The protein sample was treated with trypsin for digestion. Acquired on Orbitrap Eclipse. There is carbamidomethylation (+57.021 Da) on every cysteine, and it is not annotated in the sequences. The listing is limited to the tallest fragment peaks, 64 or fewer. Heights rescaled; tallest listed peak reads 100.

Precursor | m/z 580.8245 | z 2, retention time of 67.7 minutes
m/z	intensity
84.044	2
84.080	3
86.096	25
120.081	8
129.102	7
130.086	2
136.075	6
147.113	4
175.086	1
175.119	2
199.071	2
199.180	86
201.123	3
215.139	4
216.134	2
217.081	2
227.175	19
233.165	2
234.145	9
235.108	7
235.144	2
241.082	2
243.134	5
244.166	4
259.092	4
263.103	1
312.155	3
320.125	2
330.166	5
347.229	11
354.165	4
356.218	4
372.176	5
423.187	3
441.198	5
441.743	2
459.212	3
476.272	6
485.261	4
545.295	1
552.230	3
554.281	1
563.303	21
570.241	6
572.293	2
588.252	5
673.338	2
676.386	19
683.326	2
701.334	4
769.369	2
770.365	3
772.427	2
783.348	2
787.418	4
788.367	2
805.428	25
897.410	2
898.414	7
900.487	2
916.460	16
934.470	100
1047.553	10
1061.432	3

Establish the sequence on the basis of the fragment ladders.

The precursor ion at m/z 580.8245 carries charge 2+, so its neutral mass is 1159.634 Da.

Take water plus a proton (19.018) as the start and read the y series from the C-terminus:
y1 147.113: +128.095 = K
y2 234.145: +87.032 = S
y3 347.229: +113.084 = L/I
y4 476.272: +129.043 = E
y5 563.303: +87.031 = S
y6 676.386: +113.083 = L/I
y7 805.428: +129.042 = E
y8 934.470: +129.042 = E
y9 1047.553: +113.083 = L/I
Delta (MH+ - last y): 113.09 = L/I

b ladder, read from the N-terminal end, beginning with a proton (1.007):
b2 227.175: +226.168 = possibly L/I + L/I
b3 356.218: +129.043 = E
b4 485.261: +129.043 = E

The peptide assignment is LIEELSELSK, for which the calculated mass is 1159.634 Da. Caveat: nothing in these steps tells L from I.

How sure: 99%
Ions assigned: immonium E-H2O at 84.04, immonium K-NH3 at 84.08, immonium L/I at 86.10, y1-H2O+ at 129.10, y1-NH3+ at 130.09, y1+ at 147.11, internal SE-H2O at 199.07, a2+ at 199.18, internal LS at 201.12, internal IE-CO at 215.14, y2-H2O+ at 216.13, internal SE at 217.08, b2+ at 227.18, y2+ at 234.15, internal EE-H2O at 241.08, internal IE at 243.13, internal EE at 259.09, internal ELS-H2O at 312.16, internal ELS at 330.17, y3+ at 347.23, internal IEE-H2O at 354.17, b3+ at 356.22, internal IEE at 372.18, y4+ at 476.27, b4+ at 485.26, y5-H2O+ at 545.30, y5+ at 563.30, y6+ at 676.39, y7-H2O+ at 787.42, y7+ at 805.43, y8-H2O+ at 916.46, y8+ at 934.47, y9+ at 1047.55